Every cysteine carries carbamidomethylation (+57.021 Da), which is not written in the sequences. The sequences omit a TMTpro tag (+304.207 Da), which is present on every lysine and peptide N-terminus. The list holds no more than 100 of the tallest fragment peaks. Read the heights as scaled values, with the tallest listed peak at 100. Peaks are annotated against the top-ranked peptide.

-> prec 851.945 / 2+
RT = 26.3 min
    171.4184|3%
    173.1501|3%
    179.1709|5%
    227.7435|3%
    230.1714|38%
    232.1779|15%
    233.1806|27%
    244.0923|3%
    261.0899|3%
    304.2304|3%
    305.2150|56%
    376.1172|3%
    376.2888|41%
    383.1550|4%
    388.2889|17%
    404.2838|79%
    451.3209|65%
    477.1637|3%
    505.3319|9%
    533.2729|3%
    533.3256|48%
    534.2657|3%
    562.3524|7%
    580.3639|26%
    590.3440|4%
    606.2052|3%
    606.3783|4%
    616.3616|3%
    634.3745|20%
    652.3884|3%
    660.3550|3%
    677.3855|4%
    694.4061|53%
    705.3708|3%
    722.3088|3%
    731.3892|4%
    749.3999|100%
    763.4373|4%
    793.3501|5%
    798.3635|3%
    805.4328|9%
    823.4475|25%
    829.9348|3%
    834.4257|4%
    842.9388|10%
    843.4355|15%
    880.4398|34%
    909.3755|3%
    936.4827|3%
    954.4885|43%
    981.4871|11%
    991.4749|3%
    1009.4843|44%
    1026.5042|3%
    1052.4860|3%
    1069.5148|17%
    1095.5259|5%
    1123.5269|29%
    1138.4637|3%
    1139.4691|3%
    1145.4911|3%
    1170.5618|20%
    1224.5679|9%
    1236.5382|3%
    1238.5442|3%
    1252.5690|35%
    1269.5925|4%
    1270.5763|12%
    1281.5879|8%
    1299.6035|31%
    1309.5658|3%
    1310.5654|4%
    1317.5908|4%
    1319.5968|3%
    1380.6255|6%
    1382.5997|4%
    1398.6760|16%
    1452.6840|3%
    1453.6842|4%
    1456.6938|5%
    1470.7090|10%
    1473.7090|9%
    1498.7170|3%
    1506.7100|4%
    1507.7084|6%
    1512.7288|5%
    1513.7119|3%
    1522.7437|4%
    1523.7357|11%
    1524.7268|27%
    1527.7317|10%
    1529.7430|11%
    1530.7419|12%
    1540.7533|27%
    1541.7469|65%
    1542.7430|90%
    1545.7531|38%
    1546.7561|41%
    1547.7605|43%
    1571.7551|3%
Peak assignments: 244.0923 = internal-EN | 261.0899 = internal-ME | 305.2150 = intact tag | 376.1172 = internal-DME | 376.2888 = a1+ | 404.2838 = b1+ | 451.3209 = y1+ | 477.1637 = internal-ETDM | 505.3319 = a2+ | 533.3256 = b2+ | 562.3524 = y2-H2O+ | 580.3639 = y2+ | 606.3783 = a3+ | 616.3616 = b3-H2O+ | 634.3745 = b3+ | 677.3855 = y3-NH3+ | 694.4061 = y3+ | 731.3892 = b4-H2O+ | 749.3999 = b4+ | 805.4328 = y4-H2O+ | 823.4475 = y4+ | 842.9388 = precursor-H2O++ | 843.4355 = precursor-NH3++ | 880.4398 = b5+ | 936.4827 = y5-H2O+ | 954.4885 = y5+ | 981.4871 = a6+ | 991.4749 = b6-H2O+ | 1009.4843 = b6+ | 1052.4860 = y6-NH3+ | 1069.5148 = y6+ | 1095.5259 = a7+ | 1123.5269 = b7+ | 1170.5618 = y7+ | 1224.5679 = a8+ | 1252.5690 = b8+ | 1281.5879 = y8-H2O+ | 1299.6035 = y8+
Peptide call: VETDMENEK
P(correct): 99%
Modified residues: only the fixed ones | Share of listed intensity explained: 57% | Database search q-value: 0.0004 | Organism: Homo sapiens | Order taken from the database: none

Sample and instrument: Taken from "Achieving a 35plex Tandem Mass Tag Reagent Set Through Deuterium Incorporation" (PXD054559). Derived from Homo sapiens. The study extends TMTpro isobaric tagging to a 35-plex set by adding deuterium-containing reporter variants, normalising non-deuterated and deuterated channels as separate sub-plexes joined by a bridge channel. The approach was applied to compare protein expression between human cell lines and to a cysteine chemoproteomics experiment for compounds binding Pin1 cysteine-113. Experimental condition: material: cells. The protease used was trypsin. Dissociation method: HCD.